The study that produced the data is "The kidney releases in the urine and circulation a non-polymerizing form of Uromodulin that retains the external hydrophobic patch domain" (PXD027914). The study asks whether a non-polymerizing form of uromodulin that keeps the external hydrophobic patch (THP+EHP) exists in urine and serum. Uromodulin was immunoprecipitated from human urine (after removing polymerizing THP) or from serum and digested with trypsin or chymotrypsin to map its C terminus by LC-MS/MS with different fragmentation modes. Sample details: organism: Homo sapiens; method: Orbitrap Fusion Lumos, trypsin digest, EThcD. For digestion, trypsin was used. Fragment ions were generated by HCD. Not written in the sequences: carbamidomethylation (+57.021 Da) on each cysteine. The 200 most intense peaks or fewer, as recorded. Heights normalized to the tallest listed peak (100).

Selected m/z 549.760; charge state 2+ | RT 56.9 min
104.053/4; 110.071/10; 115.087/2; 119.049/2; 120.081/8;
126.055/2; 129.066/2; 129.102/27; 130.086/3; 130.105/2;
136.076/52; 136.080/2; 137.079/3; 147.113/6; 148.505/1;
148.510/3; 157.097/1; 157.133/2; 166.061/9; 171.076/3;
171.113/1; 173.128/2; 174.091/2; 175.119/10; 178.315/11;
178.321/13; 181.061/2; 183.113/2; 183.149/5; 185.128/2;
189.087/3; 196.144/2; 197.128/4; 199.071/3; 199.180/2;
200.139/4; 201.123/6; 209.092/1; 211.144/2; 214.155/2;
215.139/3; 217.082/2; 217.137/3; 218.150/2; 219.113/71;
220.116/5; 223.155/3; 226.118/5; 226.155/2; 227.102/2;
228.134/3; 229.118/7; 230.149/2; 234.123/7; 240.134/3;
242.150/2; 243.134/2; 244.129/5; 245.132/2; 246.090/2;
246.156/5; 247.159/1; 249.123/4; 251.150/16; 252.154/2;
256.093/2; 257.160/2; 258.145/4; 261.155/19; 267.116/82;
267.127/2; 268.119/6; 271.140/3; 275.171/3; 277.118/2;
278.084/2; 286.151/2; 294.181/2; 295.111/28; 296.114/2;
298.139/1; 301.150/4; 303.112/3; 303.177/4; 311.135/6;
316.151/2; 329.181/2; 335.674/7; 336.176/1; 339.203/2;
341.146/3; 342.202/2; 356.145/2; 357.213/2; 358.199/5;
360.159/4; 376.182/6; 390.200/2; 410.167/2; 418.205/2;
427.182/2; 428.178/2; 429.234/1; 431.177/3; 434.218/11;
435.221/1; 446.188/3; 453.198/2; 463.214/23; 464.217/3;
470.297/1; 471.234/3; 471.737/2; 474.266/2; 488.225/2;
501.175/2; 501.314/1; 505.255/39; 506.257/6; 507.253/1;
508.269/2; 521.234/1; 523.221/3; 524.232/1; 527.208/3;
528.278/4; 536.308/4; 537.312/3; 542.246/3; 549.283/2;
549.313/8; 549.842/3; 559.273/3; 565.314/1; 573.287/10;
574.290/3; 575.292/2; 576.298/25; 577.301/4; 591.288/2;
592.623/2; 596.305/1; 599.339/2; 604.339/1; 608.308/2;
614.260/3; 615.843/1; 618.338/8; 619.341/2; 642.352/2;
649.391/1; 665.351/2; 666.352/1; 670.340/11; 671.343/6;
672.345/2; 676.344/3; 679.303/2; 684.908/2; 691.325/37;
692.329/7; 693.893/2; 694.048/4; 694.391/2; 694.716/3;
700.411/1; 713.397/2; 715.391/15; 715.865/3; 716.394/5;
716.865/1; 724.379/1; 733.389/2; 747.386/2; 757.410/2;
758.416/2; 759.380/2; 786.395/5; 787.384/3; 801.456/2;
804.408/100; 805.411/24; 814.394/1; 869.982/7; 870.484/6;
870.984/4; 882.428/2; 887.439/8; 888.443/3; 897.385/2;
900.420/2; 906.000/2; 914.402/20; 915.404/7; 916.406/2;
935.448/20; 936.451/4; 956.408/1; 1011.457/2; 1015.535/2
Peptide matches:
  YMLDISDNK: 99%
Monoisotopic mass: 1097.5063 Da
Cleavages seen: 8 of 8
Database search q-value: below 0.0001
Observed mass: 1097.505 Da
Stretches of unproven order: none
Fragment annotation: 147.11 -> y1; 261.16 -> y2; 376.18 -> y3; 463.21 -> y4; 576.30 -> y5; 691.33 -> y6; 804.41 -> y7; 935.45 -> y8; 295.11 -> b2; 523.22 -> b4; 129.10 -> y1-H2O; 130.09 -> y1-NH3; 244.13 -> y2-NH3; 446.19 -> y4-NH3; 559.27 -> y5-NH3; 786.40 -> y7-H2O; 787.38 -> y7-NH3; 267.12 -> a2; 173.13 -> internal-IS-CO; 183.11 -> internal-IS-H2O; 201.12 -> internal-IS; 217.14 -> internal-ML-CO; 229.12 -> internal-LD; 245.13 -> internal-ML; 298.14 -> internal-DIS-H2O; 316.15 -> internal-DIS; 342.20 -> internal-LDI; 360.16 -> internal-MLD; 429.23 -> internal-LDIS; 431.18 -> internal-DISD; 104.05 -> immonium M; 136.08 -> immonium Y; 130.11 -> y1-H2O iso1; 137.08 -> immonium Y iso1; 268.12 -> a2 iso1; 296.11 -> b2 iso1; 464.22 -> y4 iso1; 577.30 -> y5 iso1; 692.33 -> y6 iso1; 805.41 -> y7 iso1; 936.45 -> y8 iso1
Likely co-fragmented peptide: KLDLEPIDKQVPNAGHHHLLVDQK (5+), giving 275.17 -> y2; 357.21 -> b3; 390.20 -> y3; 470.30 -> b4; 599.34 -> b5